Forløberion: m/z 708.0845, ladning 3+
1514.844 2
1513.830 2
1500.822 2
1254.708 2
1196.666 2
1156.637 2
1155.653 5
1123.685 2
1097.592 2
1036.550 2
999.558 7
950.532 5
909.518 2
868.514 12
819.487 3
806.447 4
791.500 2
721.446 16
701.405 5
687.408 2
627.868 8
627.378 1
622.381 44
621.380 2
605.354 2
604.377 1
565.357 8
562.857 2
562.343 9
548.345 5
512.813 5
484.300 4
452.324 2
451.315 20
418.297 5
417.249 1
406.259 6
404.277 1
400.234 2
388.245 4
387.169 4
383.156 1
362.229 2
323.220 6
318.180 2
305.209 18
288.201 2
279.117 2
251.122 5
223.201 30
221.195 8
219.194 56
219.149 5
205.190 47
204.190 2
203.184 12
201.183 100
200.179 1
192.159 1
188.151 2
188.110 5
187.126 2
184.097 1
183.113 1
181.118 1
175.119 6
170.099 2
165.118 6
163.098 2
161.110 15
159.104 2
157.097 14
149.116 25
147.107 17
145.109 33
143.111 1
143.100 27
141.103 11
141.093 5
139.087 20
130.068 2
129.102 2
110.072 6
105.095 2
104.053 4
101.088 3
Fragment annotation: M immonium at 104.05, tag ion at 305.21, b1 at 406.26, y1 at 451.32, b3++ at 484.30, b4++ at 512.81, b5++ at 562.34, y2 at 565.36, y3-NH3 at 605.35, y3 at 622.38, b6++ at 627.87, b7++ at 701.41, y4 at 721.45, y5 at 868.51, y6 at 999.56, b5 at 1123.69, y8 at 1155.65, b6 at 1254.71
Peptide: [iTRAQ8plex]-TK[iTRAQ8plex]EGVMFVGNK[iTRAQ8plex], 99%
Monoisotopic mass: 2121.2384 Da | Cleavages seen: 9 of 10 | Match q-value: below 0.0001 | Observed mass: 2121.232 Da | Order taken from the database: K2-E3

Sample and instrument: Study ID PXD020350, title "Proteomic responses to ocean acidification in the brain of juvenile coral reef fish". The sample was obtained from Acanthochromis polyacanthus. The sample: material: whole brain; time: juvenile, 5 weeks old; extract: protein, tryptic peptides, SCX fractionated; mixed channels: control and elevated CO2 (short-term, long-term, inter-generational) for sensitive and tolerant parental phenotypes. The digest was prepared with trypsin. Analysis was carried out on Q Exactive HF.